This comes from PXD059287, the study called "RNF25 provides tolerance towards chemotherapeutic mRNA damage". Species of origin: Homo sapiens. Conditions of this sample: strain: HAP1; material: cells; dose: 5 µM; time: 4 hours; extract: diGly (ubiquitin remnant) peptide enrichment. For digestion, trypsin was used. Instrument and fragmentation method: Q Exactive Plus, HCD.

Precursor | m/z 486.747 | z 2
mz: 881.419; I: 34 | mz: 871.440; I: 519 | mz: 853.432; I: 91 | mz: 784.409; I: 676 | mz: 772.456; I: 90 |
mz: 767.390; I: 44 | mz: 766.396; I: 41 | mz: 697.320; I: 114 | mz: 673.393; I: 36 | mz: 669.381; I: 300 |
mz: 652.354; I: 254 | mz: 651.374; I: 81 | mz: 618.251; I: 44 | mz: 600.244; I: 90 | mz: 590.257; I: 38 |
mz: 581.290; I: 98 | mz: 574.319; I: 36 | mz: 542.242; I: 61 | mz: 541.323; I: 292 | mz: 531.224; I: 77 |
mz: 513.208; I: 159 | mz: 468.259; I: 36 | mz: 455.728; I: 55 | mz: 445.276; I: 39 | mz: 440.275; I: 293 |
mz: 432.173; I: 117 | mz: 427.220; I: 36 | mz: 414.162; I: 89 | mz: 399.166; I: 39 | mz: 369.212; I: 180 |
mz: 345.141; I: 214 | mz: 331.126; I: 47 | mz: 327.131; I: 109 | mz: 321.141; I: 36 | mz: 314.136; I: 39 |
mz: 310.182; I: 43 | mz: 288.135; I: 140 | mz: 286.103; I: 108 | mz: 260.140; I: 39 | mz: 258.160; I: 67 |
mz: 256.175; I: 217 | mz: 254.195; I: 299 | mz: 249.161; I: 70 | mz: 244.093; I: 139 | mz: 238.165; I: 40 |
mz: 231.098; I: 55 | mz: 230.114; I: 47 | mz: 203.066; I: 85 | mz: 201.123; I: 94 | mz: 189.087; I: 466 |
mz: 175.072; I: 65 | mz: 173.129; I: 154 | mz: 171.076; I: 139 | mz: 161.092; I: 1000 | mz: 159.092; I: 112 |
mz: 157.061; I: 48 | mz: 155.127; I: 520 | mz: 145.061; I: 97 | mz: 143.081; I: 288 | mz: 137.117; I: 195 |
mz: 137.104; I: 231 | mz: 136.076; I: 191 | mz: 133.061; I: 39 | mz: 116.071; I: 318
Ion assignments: {"155.127": "y1", "254.195": "y2", "440.275": "y3", "541.323": "y4", "669.381": "y5", "784.409": "y6", "871.440": "y7", "189.087": "b2", "432.173": "b4", "137.117": "y1-H2O", "651.374": "y5-H2O", "652.354": "y5-NH3", "766.396": "y6-H2O", "853.432": "y7-H2O", "427.220": "y7-H2O²⁺", "171.076": "b2-H2O", "286.103": "b3-H2O", "414.162": "b4-H2O", "161.092": "a2", "175.072": "internal SD-CO", "203.066": "internal SD", "230.114": "internal QT", "244.093": "internal DQ", "260.140": "internal TW-CO", "288.135": "internal TW", "327.131": "internal DQT-H2O", "331.126": "internal SDQ", "345.141": "internal DQT", "531.224": "internal DQTW", "159.092": "Imm-W"}
Proposed peptide: TSDQTWVK[Label:13C(6)15N(2)]
Assignment confidence: 0.99
Not ruled out: -
PTMs: a heavy SILAC label on K8; Formula: C36[13C]6H65N9[15N]2O15; Theoretical neutral mass: 971.4804 Da; Order taken from the database: none